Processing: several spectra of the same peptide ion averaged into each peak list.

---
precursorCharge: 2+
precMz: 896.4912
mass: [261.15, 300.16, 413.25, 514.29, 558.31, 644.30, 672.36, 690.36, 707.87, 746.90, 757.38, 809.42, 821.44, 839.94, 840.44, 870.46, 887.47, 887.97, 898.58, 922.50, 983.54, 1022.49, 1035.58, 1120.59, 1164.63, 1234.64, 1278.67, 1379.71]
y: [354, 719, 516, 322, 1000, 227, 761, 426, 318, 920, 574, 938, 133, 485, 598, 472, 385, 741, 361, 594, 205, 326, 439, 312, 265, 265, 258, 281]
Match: IWLTNEIIHNPTVNK
Confidence: 99%
Modified residues: none | Calculated mass: 1790.9679 Da | Backbone bonds with an ion: 11 of 14
Peak assignments:
261.15  y2
300.16  b2
413.25  b3
514.29  b4
558.31  y5
672.36  y6
690.36  y12^2+
707.87  b12-H2O^2+
746.90  y13^2+
757.38  b6
809.42  y7
839.94  y14^2+
840.44  y14^2+ isotope
870.46  b7
887.47  prec-H2O^2+
887.97  prec-NH3^2+
922.50  y8
983.54  b8
1035.58  y9
1120.59  b9
1164.63  y10
1234.64  b10
1278.67  y11
1379.71  y12

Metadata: The sample is from Zea mays. Note that fragmentation was by CID.